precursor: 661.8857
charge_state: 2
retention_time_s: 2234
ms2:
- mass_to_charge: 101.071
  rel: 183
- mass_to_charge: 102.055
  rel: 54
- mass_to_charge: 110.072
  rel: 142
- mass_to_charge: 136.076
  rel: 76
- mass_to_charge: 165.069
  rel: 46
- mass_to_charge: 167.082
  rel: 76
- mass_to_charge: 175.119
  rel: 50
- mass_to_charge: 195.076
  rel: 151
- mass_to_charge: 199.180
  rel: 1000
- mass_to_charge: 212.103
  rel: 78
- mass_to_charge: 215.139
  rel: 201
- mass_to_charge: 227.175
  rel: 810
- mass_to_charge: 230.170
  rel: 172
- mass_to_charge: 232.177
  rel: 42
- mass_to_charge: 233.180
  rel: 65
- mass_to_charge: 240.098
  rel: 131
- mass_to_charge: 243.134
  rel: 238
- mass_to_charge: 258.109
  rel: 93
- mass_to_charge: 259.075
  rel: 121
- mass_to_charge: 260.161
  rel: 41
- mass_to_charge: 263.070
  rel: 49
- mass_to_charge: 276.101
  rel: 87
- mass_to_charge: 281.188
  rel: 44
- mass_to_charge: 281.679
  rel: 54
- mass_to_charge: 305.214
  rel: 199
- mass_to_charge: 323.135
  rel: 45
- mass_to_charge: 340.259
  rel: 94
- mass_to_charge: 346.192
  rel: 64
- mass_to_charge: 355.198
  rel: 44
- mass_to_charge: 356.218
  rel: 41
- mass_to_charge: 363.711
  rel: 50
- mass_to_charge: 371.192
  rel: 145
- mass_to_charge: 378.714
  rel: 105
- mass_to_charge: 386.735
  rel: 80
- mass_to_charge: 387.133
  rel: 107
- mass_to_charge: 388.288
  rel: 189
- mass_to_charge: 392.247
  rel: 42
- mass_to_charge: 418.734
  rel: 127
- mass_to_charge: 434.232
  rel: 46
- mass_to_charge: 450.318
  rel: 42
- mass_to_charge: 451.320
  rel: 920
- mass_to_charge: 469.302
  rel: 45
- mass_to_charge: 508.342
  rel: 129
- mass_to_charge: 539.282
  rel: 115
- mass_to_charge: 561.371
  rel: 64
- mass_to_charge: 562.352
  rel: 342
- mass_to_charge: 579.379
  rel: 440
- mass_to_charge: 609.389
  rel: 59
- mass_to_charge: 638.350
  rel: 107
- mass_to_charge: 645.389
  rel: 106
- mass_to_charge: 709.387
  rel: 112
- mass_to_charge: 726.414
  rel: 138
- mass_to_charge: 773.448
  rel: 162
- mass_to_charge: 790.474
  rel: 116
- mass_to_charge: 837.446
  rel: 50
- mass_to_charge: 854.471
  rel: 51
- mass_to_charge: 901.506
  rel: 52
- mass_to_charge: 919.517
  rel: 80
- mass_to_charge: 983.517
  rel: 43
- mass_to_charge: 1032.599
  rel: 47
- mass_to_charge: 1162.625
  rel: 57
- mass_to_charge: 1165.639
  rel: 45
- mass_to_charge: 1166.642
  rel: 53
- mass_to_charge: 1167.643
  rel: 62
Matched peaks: 451.320 -> y1+ +K[+304.2071]; 579.379 -> y2+ +Q; 726.414 -> y3+ +M[+15.9949]; 854.471 -> y4+ +Q; 983.517 -> y5+ +E; 227.175 -> b2+ +LI; 340.259 -> b3+ +L; 469.302 -> b4+ +E; 561.371 -> y2-H2O+; 562.352 -> y2-NH3+; 709.387 -> y3-NH3+; 790.474 -> y4-CH4SO+; 837.446 -> y4-NH3+; 919.517 -> y5-CH4SO+; 1032.599 -> y6-CH4SO+; 199.180 -> a2+; 215.139 -> int(LE-CO); 240.098 -> int(EQ-H2O); 243.134 -> int(LE); 258.109 -> int(EQ); 276.101 -> int(QM[+15.9949]); 356.218 -> int(ILE); 371.192 -> int(LEQ); 101.071 -> Q immonium; 102.055 -> E immonium; 305.214 -> whole tag
Match: LILEQM[+15.9949]QK[+304.2071] (0.99)
Calculated monoisotopic mass: 1321.7600 Da | Mass error: -2.4 ppm | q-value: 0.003 | Protein match: Stress-induced-phosphoprotein 1 (STIP1, P31948) | Neutral mass: 1321.757 Da

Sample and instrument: The sample was obtained from Homo sapiens. Cleaved with trypsin. For these measurements the instrument was Q Exactive and fragmentation was done by HCD.